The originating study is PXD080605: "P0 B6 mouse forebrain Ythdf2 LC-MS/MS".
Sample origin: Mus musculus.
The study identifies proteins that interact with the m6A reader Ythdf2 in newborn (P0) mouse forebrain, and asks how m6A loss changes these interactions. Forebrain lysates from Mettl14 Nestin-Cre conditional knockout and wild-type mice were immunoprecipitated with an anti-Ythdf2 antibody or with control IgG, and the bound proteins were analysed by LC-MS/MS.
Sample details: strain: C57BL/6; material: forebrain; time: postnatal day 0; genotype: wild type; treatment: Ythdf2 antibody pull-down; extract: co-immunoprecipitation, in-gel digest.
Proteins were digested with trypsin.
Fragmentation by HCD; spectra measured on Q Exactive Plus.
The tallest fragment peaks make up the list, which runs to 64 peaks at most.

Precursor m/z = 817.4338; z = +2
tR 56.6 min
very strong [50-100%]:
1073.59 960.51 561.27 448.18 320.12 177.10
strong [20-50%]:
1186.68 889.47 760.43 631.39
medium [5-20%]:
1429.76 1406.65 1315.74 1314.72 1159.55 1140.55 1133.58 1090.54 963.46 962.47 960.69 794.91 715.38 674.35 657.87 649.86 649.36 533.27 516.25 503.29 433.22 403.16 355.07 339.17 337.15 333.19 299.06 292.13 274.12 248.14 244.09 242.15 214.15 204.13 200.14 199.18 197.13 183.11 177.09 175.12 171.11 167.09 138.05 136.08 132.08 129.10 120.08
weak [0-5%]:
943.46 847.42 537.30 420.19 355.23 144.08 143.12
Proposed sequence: [Carbamidomethyl]-FDQLLAEEKGISAR - fairly confident
Calculated monoisotopic mass: 1632.8471 Da
Error: +3.6 ppm
Backbone bonds with an ion: 11 of 13
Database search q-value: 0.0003
Protein match: Myosin-10 (Myh10, Q61879)
Position in protein: 1453-1466
Protein's organism: Mus musculus
Measured neutral mass: 1632.853 Da
Order taken from the database: G10-I11, S12-A13
Identified fragments:
175.12,y1 +R
333.19,y3 +SA
503.29,y5 +GI
631.39,y6 +K
760.43,y7 +E
889.47,y8 +E
960.51,y9 +A
1073.59,y10 +L
537.30,y10++
1186.68,y11 +L
657.87,y12++ +Q
1429.76,y13 +D
715.38,y13++
320.12,b2 +[Carbamidomethyl]-FD
448.18,b3 +Q
561.27,b4 +L
674.35,b5 +L
649.36,y12-NH3++
177.10,a1
292.13,a2
420.19,a3
533.27,a4
143.12,internal-GI-CO
171.11,internal-GI
214.15,internal-QL-CO
242.15,internal-QL
244.09,internal-DQ
355.23,internal-QLL
120.08,imm F